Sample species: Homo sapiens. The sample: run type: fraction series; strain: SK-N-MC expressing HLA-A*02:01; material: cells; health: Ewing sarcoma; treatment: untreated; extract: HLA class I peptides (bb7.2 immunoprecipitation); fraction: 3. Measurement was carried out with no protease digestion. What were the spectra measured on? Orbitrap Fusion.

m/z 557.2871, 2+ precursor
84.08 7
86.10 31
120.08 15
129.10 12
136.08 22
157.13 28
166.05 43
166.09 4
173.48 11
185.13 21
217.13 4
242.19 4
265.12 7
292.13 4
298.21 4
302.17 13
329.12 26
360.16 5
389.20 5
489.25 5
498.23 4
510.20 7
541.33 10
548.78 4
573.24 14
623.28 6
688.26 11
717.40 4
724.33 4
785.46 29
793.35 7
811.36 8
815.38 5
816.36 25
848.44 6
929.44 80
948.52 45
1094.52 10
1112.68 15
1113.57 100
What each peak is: 166.05 is y1 +M(+15.99), 329.12 is y2 +Y, 573.24 is y4 +PF, 688.26 is y5 +D, 816.36 is y6 +K, 929.44 is y7 +L, 185.13 is b2 +AL, 298.21 is b3 +L, 541.33 is b5 +KD, 785.46 is b7 +PF, 948.52 is b8 +Y, 265.12 is y2-CH4SO, 157.13 is a2, 548.78 is precursor-NH3^2, 1113.57 is precursor, 242.19 is LK internal, 360.16 is DPF internal, 84.08 is immonium K-NH3, 86.10 is immonium L/I, 120.08 is immonium F, 136.08 is immonium Y
What it could be:
1. ALLKDPFYM(+15.99), probability 0.99
Mods: oxidation on M9
Formula: C53H80N10O14S
Monoisotopic mass: 1112.5576 Da
Mass error: +1.8 ppm
Share of listed intensity explained: 80%
Bonds covered: 6 of 8
Protein's organism: Homo sapiens
Order taken from the database: A1-L2, P6-F7